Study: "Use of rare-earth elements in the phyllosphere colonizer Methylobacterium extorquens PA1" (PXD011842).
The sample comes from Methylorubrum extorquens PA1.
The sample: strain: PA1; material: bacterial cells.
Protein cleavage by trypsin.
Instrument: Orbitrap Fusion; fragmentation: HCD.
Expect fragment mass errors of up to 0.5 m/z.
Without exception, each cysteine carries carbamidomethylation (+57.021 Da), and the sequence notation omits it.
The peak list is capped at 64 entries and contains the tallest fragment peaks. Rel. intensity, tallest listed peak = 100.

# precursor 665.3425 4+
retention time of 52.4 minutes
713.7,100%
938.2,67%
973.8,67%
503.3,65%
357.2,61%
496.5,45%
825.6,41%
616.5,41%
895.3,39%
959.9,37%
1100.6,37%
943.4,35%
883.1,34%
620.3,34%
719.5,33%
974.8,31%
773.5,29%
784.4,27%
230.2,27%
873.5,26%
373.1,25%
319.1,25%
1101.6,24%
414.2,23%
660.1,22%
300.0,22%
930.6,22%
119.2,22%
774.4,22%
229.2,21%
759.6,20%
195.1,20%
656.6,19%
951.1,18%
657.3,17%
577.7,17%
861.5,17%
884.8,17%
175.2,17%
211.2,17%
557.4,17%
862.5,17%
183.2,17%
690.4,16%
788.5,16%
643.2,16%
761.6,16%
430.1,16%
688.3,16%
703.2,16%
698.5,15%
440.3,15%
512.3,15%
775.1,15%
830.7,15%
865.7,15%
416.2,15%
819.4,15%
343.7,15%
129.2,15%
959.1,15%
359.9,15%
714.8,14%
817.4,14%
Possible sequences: {"TDTRDAIPTETRYEPQAPLSVAAR": "99%"}
Mods: none
Formula: C113H184N34O40
Calculated monoisotopic mass: 2657.3409 Da
Precursor error: -0.0 ppm
Intensity explained: 43%
Neutral mass: 2657.341 Da
Fragment ions:
m/z 175.2: y1
m/z 357.2: y7++
m/z 416.2: y4
m/z 503.3: y5
m/z 616.5: y6
m/z 713.7: y7
m/z 714.8: y7 M+1
m/z 719.5: b19+++
m/z 773.5: b7
m/z 784.4: y8
m/z 825.6: b14++
m/z 895.3: y16++
m/z 938.2: b16++
m/z 943.4: y17++
m/z 973.8: b17++
m/z 1100.6: b10
m/z 1101.6: b10 M+1